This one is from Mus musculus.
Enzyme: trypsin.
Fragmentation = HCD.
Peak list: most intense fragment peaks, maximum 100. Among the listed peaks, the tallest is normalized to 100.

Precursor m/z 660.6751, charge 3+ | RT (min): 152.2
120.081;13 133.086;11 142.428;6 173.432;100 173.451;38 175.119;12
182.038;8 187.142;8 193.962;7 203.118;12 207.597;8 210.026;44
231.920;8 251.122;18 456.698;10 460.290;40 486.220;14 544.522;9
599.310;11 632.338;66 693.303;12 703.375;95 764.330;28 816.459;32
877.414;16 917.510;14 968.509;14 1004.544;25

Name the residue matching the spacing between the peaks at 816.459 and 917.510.
The two peaks differ by 101.051; this matches threonine (T), residue mass 101.048.

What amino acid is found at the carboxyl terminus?
Arginine (R)

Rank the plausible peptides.
FMDDIAALVSTIAGDVVSR, confident, 99%

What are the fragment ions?
imm F at 120.081, y1 at 175.119, a2 at 251.122, y4 at 460.290, y6 at 632.338, y7 at 703.375, b7 at 764.330, y8 at 816.459, b8 at 877.414, y9 at 917.510, y10 at 1004.544

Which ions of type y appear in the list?
y1, y4, y6, y7, y8, y9 and y10.

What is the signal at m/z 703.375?
You are looking at y7 at m/z 703.375, which corresponds to the last 7 residues (AGDVVSR), charge 1+.

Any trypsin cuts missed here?
None present.

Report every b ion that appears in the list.
b7 and b8.